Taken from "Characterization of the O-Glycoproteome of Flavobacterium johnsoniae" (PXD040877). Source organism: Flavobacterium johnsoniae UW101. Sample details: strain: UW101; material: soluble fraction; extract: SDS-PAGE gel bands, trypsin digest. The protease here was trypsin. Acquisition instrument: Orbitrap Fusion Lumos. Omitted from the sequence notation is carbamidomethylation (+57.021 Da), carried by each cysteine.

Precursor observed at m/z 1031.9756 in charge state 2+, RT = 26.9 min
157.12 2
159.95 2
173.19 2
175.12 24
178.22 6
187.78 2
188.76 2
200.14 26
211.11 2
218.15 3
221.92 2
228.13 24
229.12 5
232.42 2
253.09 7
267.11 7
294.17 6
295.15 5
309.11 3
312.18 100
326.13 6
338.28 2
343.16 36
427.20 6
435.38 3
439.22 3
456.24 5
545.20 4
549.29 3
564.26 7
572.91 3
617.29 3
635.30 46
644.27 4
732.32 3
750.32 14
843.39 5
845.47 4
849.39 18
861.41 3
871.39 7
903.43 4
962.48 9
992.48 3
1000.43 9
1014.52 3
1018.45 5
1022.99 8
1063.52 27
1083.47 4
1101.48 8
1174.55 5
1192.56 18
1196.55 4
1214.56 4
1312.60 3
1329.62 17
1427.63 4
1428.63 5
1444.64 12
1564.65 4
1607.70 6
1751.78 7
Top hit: NIDLYDHETIVDAHDHR
P(correct): 99%
PTMs: none | Chemical formula: C88H131N27O31 | Monoisotopic mass: 2061.9504 Da | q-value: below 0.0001 | From protein: Saccharopine dehydrogenase [NAD(+), L-lysine-forming] (Fjoh_4787, A5FAH7) | Protein positions: 109-125 | Observed mass: 2061.937 Da | Order not shown by the fragments: N1-I2
Annotation: 175.12 = y1, 312.18 = y2, 427.20 = y3, 564.26 = y4, 635.30 = y5, 750.32 = y6, 849.39 = y7, 962.48 = y8, 1063.52 = y9, 1192.56 = y10, 1329.62 = y11, 1444.64 = y12, 1607.70 = y13, 228.13 = b2, 343.16 = b3, 456.24 = b4, 871.39 = b7, 1000.43 = b8, 1101.48 = b9, 1214.56 = b10, 1751.78 = b15, 294.17 = y2-18, 295.15 = y2-17, 617.29 = y5-18, 732.32 = y6-18, 1174.55 = y10-18, 1312.60 = y11-17, 1427.63 = y12-17, 211.11 = b2-17, 326.13 = b3-17, 439.22 = b4-17, 1083.47 = b9-18, 1196.55 = b10-18, 200.14 = a2, 843.39 = a7, 229.12 = int. ID, 253.09 = int. DH, 267.11 = int. HE, 545.20 = int. YDHE, 1428.63 = y12-17 M+1